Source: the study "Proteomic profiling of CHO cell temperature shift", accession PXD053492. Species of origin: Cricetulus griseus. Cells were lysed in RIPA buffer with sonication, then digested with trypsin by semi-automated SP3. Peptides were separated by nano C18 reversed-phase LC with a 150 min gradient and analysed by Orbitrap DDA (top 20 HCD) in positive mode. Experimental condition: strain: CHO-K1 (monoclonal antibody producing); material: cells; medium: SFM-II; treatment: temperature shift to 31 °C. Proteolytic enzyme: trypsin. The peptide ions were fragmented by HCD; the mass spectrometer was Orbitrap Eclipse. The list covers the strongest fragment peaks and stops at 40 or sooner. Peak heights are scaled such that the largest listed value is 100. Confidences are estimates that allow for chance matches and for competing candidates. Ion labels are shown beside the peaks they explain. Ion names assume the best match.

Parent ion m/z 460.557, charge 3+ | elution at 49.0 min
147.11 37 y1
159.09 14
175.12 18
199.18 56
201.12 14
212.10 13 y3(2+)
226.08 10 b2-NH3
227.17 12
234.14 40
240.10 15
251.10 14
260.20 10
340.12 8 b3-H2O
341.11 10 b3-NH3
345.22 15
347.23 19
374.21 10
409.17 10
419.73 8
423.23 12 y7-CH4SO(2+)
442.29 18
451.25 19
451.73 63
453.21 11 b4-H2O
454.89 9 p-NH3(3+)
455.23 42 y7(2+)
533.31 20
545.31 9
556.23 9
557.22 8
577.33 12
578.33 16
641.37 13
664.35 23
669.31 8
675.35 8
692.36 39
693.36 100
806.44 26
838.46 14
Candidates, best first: {"QNDIPNKFEM[Oxidation]K": "90%"}
Monoisotopic mass: 1378.6551 Da; Intensity explained: 19%; Cleavages seen: 3 of 10; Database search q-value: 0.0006; Measured neutral mass: 1378.649 Da